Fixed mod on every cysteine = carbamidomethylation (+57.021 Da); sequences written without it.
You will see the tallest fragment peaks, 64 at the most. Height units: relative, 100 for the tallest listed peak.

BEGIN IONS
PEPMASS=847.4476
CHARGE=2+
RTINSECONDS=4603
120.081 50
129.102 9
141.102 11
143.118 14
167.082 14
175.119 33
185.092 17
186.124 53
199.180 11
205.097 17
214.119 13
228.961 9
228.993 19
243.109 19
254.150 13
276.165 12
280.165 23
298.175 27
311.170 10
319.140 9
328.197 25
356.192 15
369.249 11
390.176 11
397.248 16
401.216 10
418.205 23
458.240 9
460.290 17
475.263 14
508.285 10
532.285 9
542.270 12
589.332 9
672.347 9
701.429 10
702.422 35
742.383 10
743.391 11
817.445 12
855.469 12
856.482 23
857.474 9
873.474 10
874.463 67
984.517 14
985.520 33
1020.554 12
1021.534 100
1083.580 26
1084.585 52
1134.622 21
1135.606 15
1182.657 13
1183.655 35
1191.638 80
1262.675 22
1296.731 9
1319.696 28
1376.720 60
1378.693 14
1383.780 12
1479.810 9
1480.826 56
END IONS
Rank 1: FGIGGAGLFGDLQ(deam)ALTR
Posterior probability: 0.99
Precursor mass error: -1.7 ppm
Intensity explained: 43%
Cleavages seen: 14 of 16
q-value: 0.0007
Fragment ions: 120.081 (immonium F), 175.119 (y1), 205.097 (b2), 243.109 (int(GGAG)), 276.165 (y2), 460.290 (y4), 542.270 (b7-H2O), 589.332 (y5), 702.422 (y6), 817.445 (y7), 874.463 (y8), 1021.534 (y9), 1134.622 (y10), 1191.638 (y11), 1262.675 (y12), 1319.696 (y13), 1376.720 (y14)

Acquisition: Conditions of this sample: organism: Metallosphaera javensis; material: whole cells; treatment: none (host monoculture). The enzyme used for digestion was trypsin. The fragmentation method was HCD, and the measurements were made on Orbitrap Exploris 480.